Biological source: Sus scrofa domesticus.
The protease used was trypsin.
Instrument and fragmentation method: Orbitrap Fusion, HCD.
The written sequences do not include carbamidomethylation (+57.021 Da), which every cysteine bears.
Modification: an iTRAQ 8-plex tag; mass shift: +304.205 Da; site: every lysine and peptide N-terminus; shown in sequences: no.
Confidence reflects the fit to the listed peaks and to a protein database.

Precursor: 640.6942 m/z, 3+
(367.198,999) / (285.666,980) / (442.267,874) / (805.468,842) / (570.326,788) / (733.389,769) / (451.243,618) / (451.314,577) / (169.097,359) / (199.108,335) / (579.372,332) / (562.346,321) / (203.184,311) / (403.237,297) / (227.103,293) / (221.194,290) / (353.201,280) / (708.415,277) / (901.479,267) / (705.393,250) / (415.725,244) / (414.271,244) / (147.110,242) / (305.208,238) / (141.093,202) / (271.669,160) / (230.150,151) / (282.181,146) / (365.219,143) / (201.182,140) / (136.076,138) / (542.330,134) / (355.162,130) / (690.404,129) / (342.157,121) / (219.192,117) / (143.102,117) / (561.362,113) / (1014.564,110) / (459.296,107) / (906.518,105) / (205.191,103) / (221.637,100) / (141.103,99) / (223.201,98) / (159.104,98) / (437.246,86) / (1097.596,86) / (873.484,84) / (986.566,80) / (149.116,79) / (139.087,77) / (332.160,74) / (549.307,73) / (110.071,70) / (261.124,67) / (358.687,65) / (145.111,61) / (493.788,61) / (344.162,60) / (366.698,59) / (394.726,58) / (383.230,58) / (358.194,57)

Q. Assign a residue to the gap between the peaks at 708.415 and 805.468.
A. A residue mass of 97.053, that of proline (P), matches the observed gap of 97.053.

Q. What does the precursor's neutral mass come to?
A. Neutral mass: 1919.061 Da; formula: (m/z − 1.00728) × 3.

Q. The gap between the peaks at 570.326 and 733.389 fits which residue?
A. Delta = 163.063; match: tyrosine (Y) (residue mass 163.063).

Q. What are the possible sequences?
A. HQYPALTPEQK (99%)

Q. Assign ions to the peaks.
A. immonium H at 110.071, immonium Y at 136.076, PA-CO internal at 141.103, PA internal at 169.097, TP internal at 199.108, b1++ at 221.637, PE internal at 227.103, YP internal at 261.124, PAL internal at 282.181, b2++ at 285.666, YPA internal at 332.160, b3-H2O++ at 358.194, b3-NH3++ at 358.687, b3++ at 367.198, y4-NH3++ at 394.726, y4++ at 403.237, a1 at 414.271, b4++ at 415.725, b1 at 442.267, b5++ at 451.243, y1 at 451.314, a2 at 542.330, b7-H2O++ at 549.307, y2-H2O at 561.362, y2-NH3 at 562.346, b2 at 570.326, y2 at 579.372, y3-H2O at 690.404, a3 at 705.393, y3 at 708.415, b3 at 733.389, y4 at 805.468, a5 at 873.484, b5 at 901.479, y5 at 906.518, a6 at 986.566, b6 at 1014.564, b7-H2O at 1097.596

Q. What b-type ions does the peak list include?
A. b1, b2, b3, b4, b5 and b6.

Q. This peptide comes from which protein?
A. Fructose-bisphosphate aldolase (ALDOA, A0A8D1HN75), residues 175 to 185; the same sequence is also encoded elsewhere (other genes: 3).